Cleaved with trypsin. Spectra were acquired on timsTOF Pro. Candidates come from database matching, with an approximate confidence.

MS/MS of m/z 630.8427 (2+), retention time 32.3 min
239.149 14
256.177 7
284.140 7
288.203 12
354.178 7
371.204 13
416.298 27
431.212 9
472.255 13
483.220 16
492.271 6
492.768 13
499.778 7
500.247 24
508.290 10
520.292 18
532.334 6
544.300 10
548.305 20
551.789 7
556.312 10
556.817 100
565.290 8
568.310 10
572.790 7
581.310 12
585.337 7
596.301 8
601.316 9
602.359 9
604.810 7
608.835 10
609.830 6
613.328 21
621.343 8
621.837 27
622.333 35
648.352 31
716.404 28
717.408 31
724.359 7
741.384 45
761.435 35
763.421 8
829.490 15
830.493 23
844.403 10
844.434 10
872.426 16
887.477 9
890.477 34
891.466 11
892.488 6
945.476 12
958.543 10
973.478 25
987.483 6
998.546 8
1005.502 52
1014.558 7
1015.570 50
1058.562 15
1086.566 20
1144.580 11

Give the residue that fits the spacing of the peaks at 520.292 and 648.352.
The residue matching the gap of 128.060 is glutamine (Q), residue mass 128.059.

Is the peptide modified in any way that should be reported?
No, there is none to report.

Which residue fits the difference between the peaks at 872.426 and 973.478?
Measured gap 101.052 versus residue mass 101.048: a match to threonine (T).

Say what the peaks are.
y2 = 288.20, y4 = 520.29, y5 = 648.35, y6 = 761.44, y7 = 890.48, y8 = 1005.50, y9++ = 581.31, b2 = 256.18, b3 = 371.20, b4 = 500.25, b5 = 613.33, b6 = 741.38, b7 = 872.43, b8 = 973.48, b9 = 1086.57, y9-NH3 = 1144.58, y9-NH3++ = 572.79, b2-NH3 = 239.15, b3-NH3 = 354.18, b4-NH3 = 483.22, b5-NH3 = 596.30, b6-NH3 = 724.36, a4 = 472.26, a5 = 585.34, a7 = 844.43, a9 = 1058.56, precursor-H2O++ = 621.84, precursor-NH3++ = 622.33

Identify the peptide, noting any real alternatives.
VRDELQMTLR
P(correct): 0.99
Other candidates: none
Further peaks fit a co-eluting peptide: FPGQLNADLRK, 2+, precursor 629.85. Ions: y3 = 416.30, y5 = 602.36, y6 = 716.40, y7 = 829.49